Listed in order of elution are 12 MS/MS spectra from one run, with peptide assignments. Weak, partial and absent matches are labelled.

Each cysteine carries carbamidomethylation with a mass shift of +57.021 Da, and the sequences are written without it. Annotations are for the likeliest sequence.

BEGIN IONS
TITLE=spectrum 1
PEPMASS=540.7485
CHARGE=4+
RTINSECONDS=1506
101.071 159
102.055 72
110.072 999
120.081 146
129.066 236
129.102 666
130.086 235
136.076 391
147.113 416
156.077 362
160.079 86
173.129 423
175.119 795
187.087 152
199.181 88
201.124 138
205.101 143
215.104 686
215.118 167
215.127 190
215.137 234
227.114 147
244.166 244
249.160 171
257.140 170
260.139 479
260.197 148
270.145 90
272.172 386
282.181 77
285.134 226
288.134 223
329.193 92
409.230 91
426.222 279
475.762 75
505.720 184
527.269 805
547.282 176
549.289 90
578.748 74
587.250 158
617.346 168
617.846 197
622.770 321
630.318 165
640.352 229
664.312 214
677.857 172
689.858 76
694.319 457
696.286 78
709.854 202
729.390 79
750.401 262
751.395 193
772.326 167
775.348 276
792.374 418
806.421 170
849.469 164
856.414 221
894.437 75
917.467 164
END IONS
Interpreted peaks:
175.12,y1
426.22,y3
527.27,y4
640.35,y5
285.13,b2
772.33,b6
505.72,b8²⁺
587.25,b9²⁺
622.77,b10²⁺
696.29,b11²⁺
205.10,y3-NH3²⁺
750.40,y6-H2O
257.14,a2
101.07,imm(Q)
102.06,imm(E)
110.07,imm(H)
120.08,imm(F)
136.08,imm(Y)
Best match: HFEETQHTYAM[+15.9949]QLTNHR as its M+1 isotope
Probability: 99%
PTMs: oxidation on M11
Molecular formula: C92H135N29O30S
Intensity explained: 36%

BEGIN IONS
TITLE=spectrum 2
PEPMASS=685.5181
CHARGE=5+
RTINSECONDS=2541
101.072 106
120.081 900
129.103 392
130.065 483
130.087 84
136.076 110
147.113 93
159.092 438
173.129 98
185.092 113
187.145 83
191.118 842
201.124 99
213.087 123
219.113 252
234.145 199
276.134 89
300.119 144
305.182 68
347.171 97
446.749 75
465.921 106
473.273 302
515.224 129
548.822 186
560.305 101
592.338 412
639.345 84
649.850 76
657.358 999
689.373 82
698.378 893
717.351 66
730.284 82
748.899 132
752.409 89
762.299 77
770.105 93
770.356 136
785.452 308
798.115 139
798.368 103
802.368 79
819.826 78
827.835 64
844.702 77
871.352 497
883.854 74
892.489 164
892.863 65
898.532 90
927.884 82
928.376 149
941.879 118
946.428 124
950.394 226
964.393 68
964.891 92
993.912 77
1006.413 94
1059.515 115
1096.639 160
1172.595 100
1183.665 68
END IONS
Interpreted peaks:
147.11,y1
234.15,y2
305.18,y3
473.27,y5
560.31,y6
657.36,y7
785.45,y8
898.53,y9
1096.64,y11
548.82,y11²⁺
1183.67,y12
592.34,y12²⁺
649.85,y13²⁺
698.38,y14²⁺
465.92,y14³⁺
748.90,y15²⁺
219.11,b2
347.17,b3
730.28,b12²⁺
871.35,b15²⁺
964.39,b16²⁺
129.10,y1-H2O
130.09,y1-NH3
639.35,y7-H2O
689.37,y14-H2O²⁺
191.12,a2
185.09,SP internal
213.09,PD internal
276.13,FQ internal
300.12,PDS internal
101.07,imm(Q)
120.08,imm(F)
136.08,imm(Y)
159.09,imm(W)
964.89,b16²⁺ iso1
Best match: AFQYVETHGEVCPANWTPDSPTIKPSPAASK with a calcium ion in place of two protons (+37.947 Da); the site is not settled
Probability: 90%

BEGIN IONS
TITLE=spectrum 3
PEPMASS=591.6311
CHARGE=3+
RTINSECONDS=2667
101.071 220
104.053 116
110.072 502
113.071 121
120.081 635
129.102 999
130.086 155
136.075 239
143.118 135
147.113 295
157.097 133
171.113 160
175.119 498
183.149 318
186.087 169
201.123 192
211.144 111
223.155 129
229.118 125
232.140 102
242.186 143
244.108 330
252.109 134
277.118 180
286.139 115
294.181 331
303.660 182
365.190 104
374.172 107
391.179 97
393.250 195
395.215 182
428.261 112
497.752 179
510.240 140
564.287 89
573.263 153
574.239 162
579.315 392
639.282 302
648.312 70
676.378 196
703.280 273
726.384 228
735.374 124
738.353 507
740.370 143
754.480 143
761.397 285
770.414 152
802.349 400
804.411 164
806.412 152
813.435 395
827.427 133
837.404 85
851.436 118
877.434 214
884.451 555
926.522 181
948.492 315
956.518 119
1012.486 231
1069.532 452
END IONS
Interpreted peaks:
175.12,y1
740.37,y6
877.43,y7
564.29,y9²⁺
157.10,b2
391.18,y3-H2O
676.38,y6-CH4SO
813.44,y7-CH4SO
926.52,y8-CH4SO
129.10,a2
365.19,INH internal
374.17,MEI internal
104.05,imm(M)
110.07,imm(H)
120.08,imm(F)
Best match: VGMEINHLHALFM[+15.9949]SR as its M+2 isotope
Probability: 35%

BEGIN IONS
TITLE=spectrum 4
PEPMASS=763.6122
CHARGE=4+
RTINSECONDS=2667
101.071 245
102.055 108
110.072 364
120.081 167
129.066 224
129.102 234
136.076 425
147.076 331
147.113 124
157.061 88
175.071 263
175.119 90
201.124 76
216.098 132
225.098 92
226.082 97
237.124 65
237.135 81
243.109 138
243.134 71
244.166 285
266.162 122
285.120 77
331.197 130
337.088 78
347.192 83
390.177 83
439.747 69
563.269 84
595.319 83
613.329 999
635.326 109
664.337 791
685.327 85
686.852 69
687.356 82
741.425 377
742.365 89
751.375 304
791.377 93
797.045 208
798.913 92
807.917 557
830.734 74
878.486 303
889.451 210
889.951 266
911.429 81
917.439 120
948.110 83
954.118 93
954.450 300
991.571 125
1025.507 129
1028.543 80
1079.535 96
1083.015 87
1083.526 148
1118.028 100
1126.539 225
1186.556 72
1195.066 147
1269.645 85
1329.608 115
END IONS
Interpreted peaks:
147.11,y1
686.85,y13²⁺
751.38,y14²⁺
807.92,y15²⁺
129.10,y1-H2O
1083.53,y10-NH3
742.37,y14-H2O²⁺
798.91,y15-H2O²⁺
1329.61,b25-NH3²⁺
102.06,imm(E)
110.07,imm(H)
120.08,imm(F)
687.36,y13²⁺ iso1
Best match: TEHGSEM[+15.9949]LFFGNAIEGKSN[+0.9840]TVASLHTEK
Probability: 30%
Alternatives: AGSSPSLEQDDGDEETSVVIVGKISFCPK - 20%

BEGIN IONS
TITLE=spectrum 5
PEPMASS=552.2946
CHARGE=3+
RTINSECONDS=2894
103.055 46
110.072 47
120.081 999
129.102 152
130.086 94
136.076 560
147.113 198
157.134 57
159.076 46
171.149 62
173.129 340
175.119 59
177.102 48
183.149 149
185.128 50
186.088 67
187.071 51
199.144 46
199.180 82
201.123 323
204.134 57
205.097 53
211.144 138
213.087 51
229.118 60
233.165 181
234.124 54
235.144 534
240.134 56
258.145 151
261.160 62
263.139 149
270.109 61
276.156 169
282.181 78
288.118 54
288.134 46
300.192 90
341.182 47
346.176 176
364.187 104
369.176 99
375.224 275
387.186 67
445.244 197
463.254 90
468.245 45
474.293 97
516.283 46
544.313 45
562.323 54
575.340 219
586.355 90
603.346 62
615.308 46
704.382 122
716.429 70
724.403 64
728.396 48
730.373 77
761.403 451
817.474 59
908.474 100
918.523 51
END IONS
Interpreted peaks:
147.11,y1
276.16,y2
375.22,y3
474.29,y4
704.38,y6
761.40,y7
908.47,y8
129.10,y1-H2O
130.09,y1-NH3
258.15,y2-H2O
730.37,b7-NH3
270.11,GTQ[+0.9840]-H2O internal
282.18,VTV-H2O internal
288.12,GTQ[+0.9840] internal
300.19,VTV internal
387.19,GTQ[+0.9840]V internal
120.08,imm(F)
Best match: FVTVQATFGTQ[+0.9840]VVEK
Probability: 98%
PTMs: deamidation on Q11
Molecular formula: C76H119N17O24
Precursor error: +0.4 ppm
Intensity explained: 39%

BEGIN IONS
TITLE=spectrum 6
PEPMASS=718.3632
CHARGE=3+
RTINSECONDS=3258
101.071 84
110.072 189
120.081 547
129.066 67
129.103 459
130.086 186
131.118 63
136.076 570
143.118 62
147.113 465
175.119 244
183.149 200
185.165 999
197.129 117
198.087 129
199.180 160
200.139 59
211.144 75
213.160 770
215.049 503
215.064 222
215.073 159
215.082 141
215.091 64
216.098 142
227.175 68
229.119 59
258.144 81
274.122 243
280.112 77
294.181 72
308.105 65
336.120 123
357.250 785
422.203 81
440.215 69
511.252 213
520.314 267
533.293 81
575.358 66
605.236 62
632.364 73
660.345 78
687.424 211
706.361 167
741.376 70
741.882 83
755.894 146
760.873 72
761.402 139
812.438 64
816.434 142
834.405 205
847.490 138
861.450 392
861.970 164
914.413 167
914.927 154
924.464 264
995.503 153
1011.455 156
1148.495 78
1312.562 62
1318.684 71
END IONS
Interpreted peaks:
147.11,y1
357.25,y3
520.31,y4
847.49,y7
1318.68,y11
760.87,y13²⁺
834.41,y14²⁺
914.41,y15²⁺
213.16,b2
129.10,y1-H2O
130.09,y1-NH3
185.17,a2
183.15,PI-CO internal
199.18,LL-CO internal
211.14,PI internal
227.18,LL internal
229.12,DI internal
274.12,LC internal
280.11,CF-CO internal
308.11,CF internal
110.07,imm(H)
120.08,imm(F)
136.08,imm(Y)
Best match: VLLCFSN[+0.9840]GNHYDIVYPIK
Probability: 95%
PTMs: deamidation on N7
Molecular formula: C100H149N23O28S
Precursor error: +0.7 ppm
Intensity explained: 55%

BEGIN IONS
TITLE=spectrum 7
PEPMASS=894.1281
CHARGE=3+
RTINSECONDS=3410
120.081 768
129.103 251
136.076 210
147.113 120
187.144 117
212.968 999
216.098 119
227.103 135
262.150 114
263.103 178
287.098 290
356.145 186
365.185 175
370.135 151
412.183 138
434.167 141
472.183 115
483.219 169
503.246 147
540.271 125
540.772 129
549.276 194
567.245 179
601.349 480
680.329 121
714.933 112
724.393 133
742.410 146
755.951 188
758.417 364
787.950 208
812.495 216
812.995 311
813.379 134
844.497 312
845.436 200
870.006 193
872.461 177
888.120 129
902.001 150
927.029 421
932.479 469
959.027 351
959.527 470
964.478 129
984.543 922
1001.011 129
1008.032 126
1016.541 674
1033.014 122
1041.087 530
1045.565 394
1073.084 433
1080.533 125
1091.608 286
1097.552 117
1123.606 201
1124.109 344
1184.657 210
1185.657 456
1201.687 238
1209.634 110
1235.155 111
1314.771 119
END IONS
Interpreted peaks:
147.11,y1
902.00,y16²⁺
959.03,y17²⁺
129.10,y1-H2O
888.12,prec-H2O³⁺
120.08,imm(F)
136.08,imm(Y)
959.53,y17²⁺ iso1
Best match: GFIDTTENSTSLIVEKVHRYDAGK
Probability: 35%

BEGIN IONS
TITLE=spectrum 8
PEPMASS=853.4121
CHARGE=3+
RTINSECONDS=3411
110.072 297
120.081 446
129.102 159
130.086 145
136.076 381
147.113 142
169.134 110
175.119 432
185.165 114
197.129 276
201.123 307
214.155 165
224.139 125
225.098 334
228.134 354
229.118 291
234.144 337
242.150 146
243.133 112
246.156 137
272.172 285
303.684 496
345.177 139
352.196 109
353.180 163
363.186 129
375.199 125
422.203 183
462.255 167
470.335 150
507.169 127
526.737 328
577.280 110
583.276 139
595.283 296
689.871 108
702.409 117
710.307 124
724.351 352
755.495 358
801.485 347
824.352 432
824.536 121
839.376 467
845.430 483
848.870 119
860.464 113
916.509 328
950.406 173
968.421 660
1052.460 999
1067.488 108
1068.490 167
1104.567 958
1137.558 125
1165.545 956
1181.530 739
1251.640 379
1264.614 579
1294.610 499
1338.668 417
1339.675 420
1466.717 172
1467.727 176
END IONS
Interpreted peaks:
147.11,y1
234.14,y2
363.19,y3
462.26,y4
577.28,y5
724.35,y6
839.38,y7
968.42,y8
1067.49,y9
1181.53,y10
1294.61,y11
225.10,b2
595.28,b6
710.31,b7
824.35,b8
1052.46,b10
526.74,b10²⁺
1165.55,b11
583.28,b11²⁺
1264.61,b12
129.10,y1-H2O
130.09,y1-NH3
345.18,y3-H2O
950.41,y8-H2O
1137.56,a11
201.12,ID-CO internal
228.13,NI internal
229.12,ID internal
242.15,LGA internal
507.17,EDFD internal
110.07,imm(H)
120.08,imm(F)
Best match: SHLGAEN[+0.9840]NIDLVLNVEDFDVESK
Probability: 90%
Alternatives: SHLGAENN[+0.9840]IDLVLNVEDFDVESK - 10%
PTMs: deamidation on N7
Molecular formula: C110H172N28O42
Precursor error: -1.5 ppm
Intensity explained: 57%

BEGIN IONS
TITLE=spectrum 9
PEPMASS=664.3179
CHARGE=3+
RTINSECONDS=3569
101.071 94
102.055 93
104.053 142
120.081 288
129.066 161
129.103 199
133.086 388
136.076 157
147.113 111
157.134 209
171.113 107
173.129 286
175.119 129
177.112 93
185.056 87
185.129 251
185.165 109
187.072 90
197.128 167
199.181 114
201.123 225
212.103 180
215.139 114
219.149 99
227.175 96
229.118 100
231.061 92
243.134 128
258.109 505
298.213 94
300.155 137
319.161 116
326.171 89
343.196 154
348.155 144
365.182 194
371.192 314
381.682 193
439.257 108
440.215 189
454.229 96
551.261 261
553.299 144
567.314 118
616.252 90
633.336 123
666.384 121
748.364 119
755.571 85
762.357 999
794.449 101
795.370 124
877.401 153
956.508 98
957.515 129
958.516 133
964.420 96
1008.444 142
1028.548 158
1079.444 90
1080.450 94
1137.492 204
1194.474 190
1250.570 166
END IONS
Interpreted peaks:
147.11,y1
365.18,y2
551.26,y3
762.36,y5
381.68,y5²⁺
964.42,y7
1079.44,y8
1194.47,y9
129.07,b2
258.11,b3
371.19,b4
129.10,y1-H2O
348.16,y2-NH3
567.31,b6-H2O
666.38,b7-H2O
101.07,a2
343.20,a4
300.16,GEI internal
616.25,PNWW[+31.9898] internal
102.06,imm(E)
1080.45,y8 iso1
Best match: AGEIITVLDDSDPNWW[+31.9898]K
Probability: 90%
PTMs: dioxidation on W16
Molecular formula: C89H131N21O31
Precursor error: -0.1 ppm
Intensity explained: 41%

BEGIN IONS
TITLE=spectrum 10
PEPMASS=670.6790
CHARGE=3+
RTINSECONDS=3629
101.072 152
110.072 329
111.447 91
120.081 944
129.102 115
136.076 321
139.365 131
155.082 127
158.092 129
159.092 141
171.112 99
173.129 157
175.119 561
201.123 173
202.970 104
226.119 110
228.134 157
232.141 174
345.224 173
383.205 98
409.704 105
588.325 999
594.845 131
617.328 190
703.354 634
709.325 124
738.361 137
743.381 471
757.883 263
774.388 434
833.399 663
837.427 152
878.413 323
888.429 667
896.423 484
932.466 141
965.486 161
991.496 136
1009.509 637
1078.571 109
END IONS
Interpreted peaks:
175.12,y1
232.14,y2
345.22,y3
588.33,y5
703.35,y6
774.39,y7
888.43,y8
896.42,b8
1009.51,b9
833.40,b15²⁺
158.09,y1-NH3
743.38,y13-NH3²⁺
878.41,b8-H2O
991.50,b9-H2O
171.11,LG internal
228.13,LN internal
110.07,imm(H)
159.09,imm(W)
Best match: EALGHW[+31.9898]LGLLNADGWIGR
Probability: 80%

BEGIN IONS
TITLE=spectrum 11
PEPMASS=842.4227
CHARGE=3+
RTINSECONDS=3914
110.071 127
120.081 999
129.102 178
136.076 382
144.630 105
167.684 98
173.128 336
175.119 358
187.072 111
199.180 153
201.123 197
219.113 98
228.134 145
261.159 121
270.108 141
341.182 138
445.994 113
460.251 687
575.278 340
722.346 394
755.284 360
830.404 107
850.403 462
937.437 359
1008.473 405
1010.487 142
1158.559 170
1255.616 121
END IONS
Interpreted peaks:
175.12,y1
460.25,y4
575.28,y5
722.35,y6
850.40,y8
937.44,y9
1008.47,y10
187.07,b2
1158.56,b11
270.11,b3-H2O
173.13,TV-CO internal
201.12,TV internal
219.11,AF internal
228.13,VQ internal
261.16,LF internal
120.08,imm(F)
Best match: GETVQVDTTNILFVASGAFN[+0.9840]GLDR
Probability: 90%
PTMs: deamidation on N20
Molecular formula: C110H173N29O39
Precursor error: +0.7 ppm
Intensity explained: 72%

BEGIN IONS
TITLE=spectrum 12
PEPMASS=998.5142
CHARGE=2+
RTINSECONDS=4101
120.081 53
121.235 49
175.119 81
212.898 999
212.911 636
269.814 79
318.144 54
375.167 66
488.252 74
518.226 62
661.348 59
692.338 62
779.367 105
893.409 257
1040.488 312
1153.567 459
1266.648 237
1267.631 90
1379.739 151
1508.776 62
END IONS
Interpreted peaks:
175.12,y1
692.34,y5
779.37,y6
893.41,y7
1040.49,y8
1153.57,y9
1266.65,y10
1379.74,y11
1508.78,y12
318.14,b2
375.17,b3
488.25,b4
518.23,W[+31.9898]GLE internal
120.08,imm(F)
Best match: VW[+31.9898]GLELILFNSPEYQR
Probability: 90%
PTMs: dioxidation on W2
Molecular formula: C93H138N22O27
Precursor error: +1.8 ppm
Intensity explained: 52%

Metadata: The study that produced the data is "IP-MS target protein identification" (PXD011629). Monoclonal antibodies were used to immunoprecipitate their target proteins from cell culture extracts, maize or zebrafish tissue lysates. The specific bands, identified by comparison with a negative antibody control on SDS-PAGE and Western blot, were excised and analysed by LC-MS/MS to identify the antigen. The sample: material: SDS-PAGE gel band of immunoprecipitate; treatment: immunoprecipitation with monoclonal antibody; extract: antibody pull-down, in-gel digest. The peptides come from proteins digested with trypsin. Fragmentation technique: HCD.